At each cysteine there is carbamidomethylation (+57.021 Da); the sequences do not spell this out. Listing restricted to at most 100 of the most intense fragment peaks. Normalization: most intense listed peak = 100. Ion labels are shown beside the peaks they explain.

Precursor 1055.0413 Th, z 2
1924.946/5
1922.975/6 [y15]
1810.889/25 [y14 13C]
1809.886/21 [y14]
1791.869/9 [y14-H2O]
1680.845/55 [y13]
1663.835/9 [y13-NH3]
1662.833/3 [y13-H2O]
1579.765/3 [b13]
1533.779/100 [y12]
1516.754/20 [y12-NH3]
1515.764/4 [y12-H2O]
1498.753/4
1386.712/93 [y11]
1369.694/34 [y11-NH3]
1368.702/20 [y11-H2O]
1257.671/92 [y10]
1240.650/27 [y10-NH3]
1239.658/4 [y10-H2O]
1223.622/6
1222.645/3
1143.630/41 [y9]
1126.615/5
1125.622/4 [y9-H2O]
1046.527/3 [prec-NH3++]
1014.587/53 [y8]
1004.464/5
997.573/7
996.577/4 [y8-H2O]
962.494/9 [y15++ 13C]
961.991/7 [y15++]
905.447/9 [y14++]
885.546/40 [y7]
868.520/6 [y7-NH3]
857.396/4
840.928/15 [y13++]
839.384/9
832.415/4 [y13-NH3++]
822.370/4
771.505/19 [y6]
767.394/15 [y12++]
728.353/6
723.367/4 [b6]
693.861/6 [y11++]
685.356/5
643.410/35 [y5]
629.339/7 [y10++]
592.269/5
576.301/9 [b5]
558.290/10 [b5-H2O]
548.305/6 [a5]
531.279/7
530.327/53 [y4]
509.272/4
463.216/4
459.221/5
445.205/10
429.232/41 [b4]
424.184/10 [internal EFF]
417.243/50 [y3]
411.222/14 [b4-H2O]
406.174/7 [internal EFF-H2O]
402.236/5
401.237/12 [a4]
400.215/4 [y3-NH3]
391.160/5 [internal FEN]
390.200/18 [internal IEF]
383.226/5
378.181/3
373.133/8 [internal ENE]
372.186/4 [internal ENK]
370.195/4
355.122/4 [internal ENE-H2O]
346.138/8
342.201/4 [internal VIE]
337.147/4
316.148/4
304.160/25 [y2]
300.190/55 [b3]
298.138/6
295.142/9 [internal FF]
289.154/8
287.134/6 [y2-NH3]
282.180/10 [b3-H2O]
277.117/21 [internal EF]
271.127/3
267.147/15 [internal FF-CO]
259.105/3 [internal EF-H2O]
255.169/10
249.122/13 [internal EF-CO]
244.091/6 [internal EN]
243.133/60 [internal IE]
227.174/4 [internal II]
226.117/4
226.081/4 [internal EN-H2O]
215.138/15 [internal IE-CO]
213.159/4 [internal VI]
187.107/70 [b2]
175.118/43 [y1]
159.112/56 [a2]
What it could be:
- SVIEFFENEENKIIIER (very high, 99%)
Formula: C95H149N23O31
Monoisotopic mass: 2108.0790 Da
Error: -5.2 ppm
Intensity explained: 90%
Bonds covered: 15 of 16
Neutral mass: 2108.068 Da

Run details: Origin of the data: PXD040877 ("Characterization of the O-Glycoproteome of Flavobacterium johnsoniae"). Taxon: Flavobacterium johnsoniae UW101. Cleaved with trypsin. Note that the instrument was Orbitrap Fusion Lumos.